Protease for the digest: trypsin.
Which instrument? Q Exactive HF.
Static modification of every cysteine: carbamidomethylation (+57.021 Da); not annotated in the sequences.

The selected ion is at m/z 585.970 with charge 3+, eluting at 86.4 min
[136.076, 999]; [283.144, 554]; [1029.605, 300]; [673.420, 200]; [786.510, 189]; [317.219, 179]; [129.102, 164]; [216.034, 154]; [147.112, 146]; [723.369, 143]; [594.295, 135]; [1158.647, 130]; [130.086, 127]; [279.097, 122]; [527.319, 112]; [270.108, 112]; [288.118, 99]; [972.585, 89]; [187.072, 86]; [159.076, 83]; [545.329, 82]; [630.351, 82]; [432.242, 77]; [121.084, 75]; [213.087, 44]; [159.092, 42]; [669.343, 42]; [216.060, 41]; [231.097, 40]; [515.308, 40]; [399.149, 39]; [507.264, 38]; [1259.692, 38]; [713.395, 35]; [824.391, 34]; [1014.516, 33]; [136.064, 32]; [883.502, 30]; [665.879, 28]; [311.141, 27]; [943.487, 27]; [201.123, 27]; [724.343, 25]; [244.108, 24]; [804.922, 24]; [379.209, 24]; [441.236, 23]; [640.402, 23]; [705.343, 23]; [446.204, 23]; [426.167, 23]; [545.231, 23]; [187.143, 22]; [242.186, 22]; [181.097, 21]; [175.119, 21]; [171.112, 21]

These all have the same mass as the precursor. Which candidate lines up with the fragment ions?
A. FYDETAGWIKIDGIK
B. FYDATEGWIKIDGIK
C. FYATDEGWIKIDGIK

The peptide is FYDATEGWIKIDGIK (B). The b and y ions that match come to 13 for A, 16 for B and 12 for C.

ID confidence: 0.99
Assigned peaks:
imm(Y)	136.08
a2	283.14
y9	1029.61
y6	673.42
y7	786.51
y3	317.22
y1-H2O	129.10
y1	147.11
y10	1158.65
y1-NH3	130.09
internal-YD	279.10
y5-H2O	527.32
internal-DAT-H2O	270.11
internal-DAT	288.12
y8	972.59
internal-DA	187.07
internal-DA-CO	159.08
y5	545.33
y11^2	630.35
y4	432.24
internal-TE-H2O	213.09
imm(W)	159.09
internal-TE	231.10
y9^2	515.31
y11	1259.69
y12^2	665.88
b2	311.14
internal-GW	244.11
y14^2	804.92
b3	426.17
y2-H2O	242.19
internal-GI	171.11